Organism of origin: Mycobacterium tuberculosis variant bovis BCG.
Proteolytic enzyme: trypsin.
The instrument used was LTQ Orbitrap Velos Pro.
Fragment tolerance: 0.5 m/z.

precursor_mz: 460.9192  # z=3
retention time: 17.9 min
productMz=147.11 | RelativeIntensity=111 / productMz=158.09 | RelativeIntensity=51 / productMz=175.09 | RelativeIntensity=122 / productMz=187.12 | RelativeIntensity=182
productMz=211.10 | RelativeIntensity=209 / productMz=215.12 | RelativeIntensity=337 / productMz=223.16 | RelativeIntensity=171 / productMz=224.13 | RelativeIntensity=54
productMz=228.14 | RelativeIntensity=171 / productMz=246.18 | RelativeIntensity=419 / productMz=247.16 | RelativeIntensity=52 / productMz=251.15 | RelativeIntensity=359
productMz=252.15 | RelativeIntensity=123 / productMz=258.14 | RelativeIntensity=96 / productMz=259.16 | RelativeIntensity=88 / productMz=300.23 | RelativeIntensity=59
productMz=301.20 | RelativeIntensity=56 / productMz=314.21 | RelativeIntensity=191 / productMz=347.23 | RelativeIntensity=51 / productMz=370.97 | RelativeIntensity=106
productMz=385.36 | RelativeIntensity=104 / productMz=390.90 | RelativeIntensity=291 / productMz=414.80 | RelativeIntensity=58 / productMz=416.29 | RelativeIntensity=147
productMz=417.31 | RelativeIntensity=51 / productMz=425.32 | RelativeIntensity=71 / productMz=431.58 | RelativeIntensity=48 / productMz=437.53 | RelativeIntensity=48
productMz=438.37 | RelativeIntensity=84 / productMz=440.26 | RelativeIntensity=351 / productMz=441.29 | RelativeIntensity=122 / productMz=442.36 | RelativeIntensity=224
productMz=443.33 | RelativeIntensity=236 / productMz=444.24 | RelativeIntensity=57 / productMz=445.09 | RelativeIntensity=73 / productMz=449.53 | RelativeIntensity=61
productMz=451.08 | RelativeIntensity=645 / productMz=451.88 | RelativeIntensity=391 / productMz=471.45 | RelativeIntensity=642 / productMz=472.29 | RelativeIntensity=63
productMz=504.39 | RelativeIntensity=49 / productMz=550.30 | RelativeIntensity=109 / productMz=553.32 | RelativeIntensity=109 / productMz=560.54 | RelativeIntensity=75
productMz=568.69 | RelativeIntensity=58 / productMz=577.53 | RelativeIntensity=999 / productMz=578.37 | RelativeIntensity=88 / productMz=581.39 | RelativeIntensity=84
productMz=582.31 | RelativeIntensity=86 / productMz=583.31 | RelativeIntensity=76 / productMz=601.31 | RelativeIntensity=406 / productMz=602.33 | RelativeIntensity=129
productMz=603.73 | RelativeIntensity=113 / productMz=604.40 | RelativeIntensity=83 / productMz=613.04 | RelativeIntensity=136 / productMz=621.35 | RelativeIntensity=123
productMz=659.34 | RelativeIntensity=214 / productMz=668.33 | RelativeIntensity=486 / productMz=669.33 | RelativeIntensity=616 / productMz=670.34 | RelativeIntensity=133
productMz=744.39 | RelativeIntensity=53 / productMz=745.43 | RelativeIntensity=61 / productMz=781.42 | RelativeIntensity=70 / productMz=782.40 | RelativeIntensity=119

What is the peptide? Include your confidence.
ARPDIARPGAGGSR - confident, 99%

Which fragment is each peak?
mz,ion
158.09,y1-NH3+
175.09,y1+
211.10,b2-NH3+
228.14,b2+
385.36,y12+++
390.90,b7++
414.80,y9++
440.26,b4+
441.29,b4+ iso1
471.45,y10++
504.39,y6+
553.32,b5+
560.54,b12++
577.53,y12++
601.31,y7+
602.33,y7+ iso1
603.73,b13++

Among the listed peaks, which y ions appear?
y1, y6, y7, y9, y10 and y12.

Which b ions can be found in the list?
b2, b4, b5, b7, b12 and b13.

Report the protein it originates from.
Bifunctional apolipoprotein N-acyltransferase/polyprenol monophosphomannose synthase (ppm1, O53493), residues 853 to 866.